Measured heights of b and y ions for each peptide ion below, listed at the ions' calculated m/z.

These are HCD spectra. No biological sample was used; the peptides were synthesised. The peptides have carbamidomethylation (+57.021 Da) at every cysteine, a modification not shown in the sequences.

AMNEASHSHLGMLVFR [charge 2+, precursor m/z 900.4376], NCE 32
175.119 / 34 (y1)
203.085 / 13 (b2)
317.128 / 20 (b3)
322.187 / 19 (y2)
421.256 / 15 (y3)
446.170 / 18 (b4)
486.776 / 3 (y8 2+)
517.208 / 5 (b5)
530.292 / 2 (y9 2+)
534.340 / 14 (y4)
568.251 / 8 (b11 2+)
598.821 / 21 (y10 2+)
604.240 / 6 (b6)
633.771 / 5 (b12 2+)
642.338 / 22 (y11 2+)
665.380 / 9 (y5)
677.856 / 19 (y12 2+)
690.313 / 7 (b13 2+)
722.402 / 72 (y6)
739.848 / 2 (b14 2+)
741.298 / 14 (b7)
742.377 / 11 (y13 2+)
799.399 / 28 (y14 2+)
828.331 / 19 (b8)
835.486 / 50 (y7)
864.919 / 8 (y15 2+)
965.389 / 12 (b9)
972.545 / 70 (y8)
1059.577 / 100 (y9)
1078.474 / 10 (b10)
1135.495 / 5 (b11)
1196.636 / 44 (y10)
1283.668 / 42 (y11)
1354.705 / 27 (y12)
1379.620 / 7 (b13)
1478.688 / 3 (b14)
1483.747 / 6 (y13)
1597.790 / 6 (y14)
1625.756 / 2 (b15)

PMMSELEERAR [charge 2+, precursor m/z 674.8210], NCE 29
175.119 / 83 (y1)
229.101 / 100 (b2)
246.156 / 13 (y2)
360.141 / 23 (b3)
402.257 / 48 (y3)
531.300 / 66 (y4)
560.774 / 59 (y9 2+)
626.295 / 54 (y10 2+)
660.342 / 20 (y5)
773.426 / 21 (y6)
989.501 / 16 (y8)
1120.542 / 17 (y9)
1174.523 / 15 (b10)

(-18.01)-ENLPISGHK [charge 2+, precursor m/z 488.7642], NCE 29
147.113 / 7 (y1)
226.082 / 7 (b2)
284.172 / 4 (y2)
319.685 / 90 (y6 2+)
339.166 / 12 (b3)
341.193 / 8 (y3)
376.227 / 8 (y7 2+)
428.225 / 38 (y4)
436.219 / 7 (b4)
541.309 / 16 (y5)
549.303 / 2 (b5)
638.362 / 100 (y6)
751.446 / 2 (y7)
830.416 / 1 (b8)

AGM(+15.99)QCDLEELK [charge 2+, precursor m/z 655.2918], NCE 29
129.066 / 6 (b2)
147.113 / 49 (y1)
260.197 / 57 (y2)
276.101 / 49 (b3)
389.239 / 34 (y3)
404.160 / 15 (b4)
517.745 / 11 (y8 2+)
518.282 / 33 (y4)
564.190 / 7 (b5)
591.263 / 56 (y9 2+)
619.773 / 19 (y10 2+)
631.366 / 30 (y5)
679.217 / 8 (b6)
746.393 / 50 (y6)
792.302 / 7 (b7)
906.424 / 100 (y7)
921.344 / 6 (b8)
1034.482 / 74 (y8)
1050.387 / 7 (b9)
1163.471 / 4 (b10)
1181.518 / 3 (y9)
1238.539 / 1 (y10)

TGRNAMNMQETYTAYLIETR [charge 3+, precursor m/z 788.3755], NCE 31
175.119 / 21 (y1)
276.167 / 44 (y2)
373.174 / 5 (b7 2+)
405.209 / 33 (y3)
429.220 / 6 (b4)
438.694 / 15 (b8 2+)
500.258 / 8 (b5)
502.724 / 8 (b9 2+)
518.293 / 50 (y4)
567.245 / 20 (b10 2+)
617.769 / 8 (b11 2+)
745.341 / 55 (b7)
794.441 / 83 (y6)
865.478 / 68 (y7)
876.381 / 41 (b8)
966.525 / 100 (y8)
1004.440 / 38 (b9)
1129.589 / 44 (y9)
1133.483 / 23 (b10)
1230.636 / 29 (y10)
1234.530 / 14 (b11)
1359.679 / 24 (y11)

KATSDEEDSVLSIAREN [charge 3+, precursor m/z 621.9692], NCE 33
133.061 / 13 (y1)
200.139 / 9 (b2)
301.666 / 4 (y5 2+)
418.204 / 9 (y3)
482.199 / 9 (b9 2+)
489.242 / 61 (y4)
503.246 / 9 (b5)
602.326 / 35 (y5)
632.289 / 9 (b6)
689.358 / 100 (y6)
802.442 / 57 (y7)
876.358 / 13 (b8)
963.390 / 30 (b9)
1062.459 / 26 (b10)

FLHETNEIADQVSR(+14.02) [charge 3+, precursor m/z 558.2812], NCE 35
189.135 / 13 (y1)
276.167 / 20 (y2)
371.680 / 2 (b6 2+)
375.235 / 23 (y3)
398.219 / 18 (b3)
436.201 / 7 (b7 2+)
503.294 / 40 (y4)
527.261 / 15 (b4)
528.261 / 1 (b9 2+)
618.321 / 51 (y5)
628.309 / 9 (b5)
689.358 / 100 (y6)
742.352 / 16 (b6)
802.442 / 7 (y7)
871.394 / 64 (b7)
984.479 / 5 (b8)

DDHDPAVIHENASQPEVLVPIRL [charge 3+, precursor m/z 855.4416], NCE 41
288.203 / 6 (y2)
326.122 / 2 (b6 2+)
368.120 / 63 (b3)
401.287 / 3 (y3)
483.147 / 100 (b4)
498.340 / 52 (y4)
500.728 / 13 (b9 2+)
565.249 / 11 (b10 2+)
580.200 / 6 (b5)
597.408 / 30 (y5)
622.271 / 10 (b11 2+)
651.237 / 24 (b6)
657.789 / 5 (b12 2+)
710.492 / 27 (y6)
750.305 / 30 (b7)
765.334 / 2 (b14 2+)
809.561 / 27 (y7)
863.389 / 24 (b8)
938.603 / 11 (y8)
1000.448 / 3 (b9)
1035.656 / 65 (y9)
1163.715 / 5 (y10)
1250.747 / 10 (y11)
1321.784 / 3 (y12)
1435.827 / 5 (y13)

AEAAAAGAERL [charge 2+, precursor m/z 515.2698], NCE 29
201.087 / 77 (b2)
272.124 / 74 (b3)
288.203 / 5 (y2)
308.674 / 1 (y6 2+)
343.161 / 38 (b4)
379.711 / 2 (y8 2+)
414.198 / 30 (b5)
415.230 / 6 (y9 2+)
417.246 / 8 (y3)
449.723 / 2 (b10 2+)
479.751 / 1 (y10 2+)
485.235 / 15 (b6)
488.283 / 11 (y4)
542.257 / 3 (b7)
545.304 / 100 (y5)
616.341 / 98 (y6)
687.378 / 83 (y7)
758.416 / 46 (y8)
829.453 / 58 (y9)

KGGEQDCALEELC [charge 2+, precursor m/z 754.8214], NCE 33
179.048 / 100 (y1)
292.133 / 27 (y2)
372.188 / 6 (b4)
388.156 / 2 (b7 2+)
421.175 / 1 (y3)
423.674 / 3 (b8 2+)
480.216 / 2 (b9 2+)
500.246 / 3 (b5)
544.737 / 1 (b10 2+)
615.273 / 7 (b6)
775.304 / 6 (b7)
846.341 / 29 (b8)
959.425 / 22 (b9)
1088.468 / 17 (b10)
1217.510 / 24 (b11)
1330.594 / 4 (b12)

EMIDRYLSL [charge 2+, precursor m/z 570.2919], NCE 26
132.102 / 32 (y1)
219.134 / 100 (y2)
261.090 / 21 (b2)
440.250 / 5 (y7 2+)
504.745 / 6 (b8 2+)
651.382 / 9 (y5)
766.409 / 38 (y6)
808.366 / 14 (b6)
879.493 / 55 (y7)
921.450 / 45 (b7)
1008.482 / 14 (b8)
1010.534 / 6 (y8)

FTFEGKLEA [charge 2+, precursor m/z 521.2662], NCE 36
219.098 / 5 (y2)
249.123 / 100 (b2)
332.182 / 10 (y3)
397.208 / 7 (y7 2+)
460.277 / 14 (y4)
517.298 / 60 (y5)
646.341 / 41 (y6)
793.409 / 30 (y7)
823.435 / 7 (b7)
894.457 / 10 (y8)